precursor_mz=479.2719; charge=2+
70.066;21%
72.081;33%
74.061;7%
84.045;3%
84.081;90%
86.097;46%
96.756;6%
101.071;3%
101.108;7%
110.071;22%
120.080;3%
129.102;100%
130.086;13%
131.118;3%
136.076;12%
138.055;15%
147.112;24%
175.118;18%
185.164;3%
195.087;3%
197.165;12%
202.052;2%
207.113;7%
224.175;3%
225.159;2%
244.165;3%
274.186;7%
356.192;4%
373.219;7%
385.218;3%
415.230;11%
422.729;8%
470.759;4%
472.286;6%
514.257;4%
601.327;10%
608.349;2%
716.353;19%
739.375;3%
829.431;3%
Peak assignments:
ion	m/z
Imm-P	70.066
Imm-V	72.081
Imm-T	74.061
Imm-E-H2O	84.045
Imm-K-NH3	84.081
Imm-L/I	86.097
a1	101.108
y1	175.118
b2-H2O	224.175
b2-NH3	225.159
y3-NH3	356.192
y3	373.219
precursor-NH3 2+	470.759
y4	472.286
y5	601.327
y6	716.353
y7	829.431
Best match: KIDEVPTR
Confidence in the match: 0.99
Mods: none | Chemical formula: C41H72N12O14 | Calculated monoisotopic mass: 956.5291 Da | Error: +0.2 ppm | Matched intensity: 51% | Cleavages seen: 6 of 7 | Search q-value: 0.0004 | Protein: Coiled-coil domain-containing protein 93 (TRIADDRAFT_63788, B3RT59) | Residues: 487-494

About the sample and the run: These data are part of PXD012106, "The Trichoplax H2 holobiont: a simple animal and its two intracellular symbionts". Species of origin: Trichoplax sp. H2. Conditions of this sample: material: whole animals. Proteolytic enzyme: trypsin. Instrument = Q Exactive; fragmentation = HCD.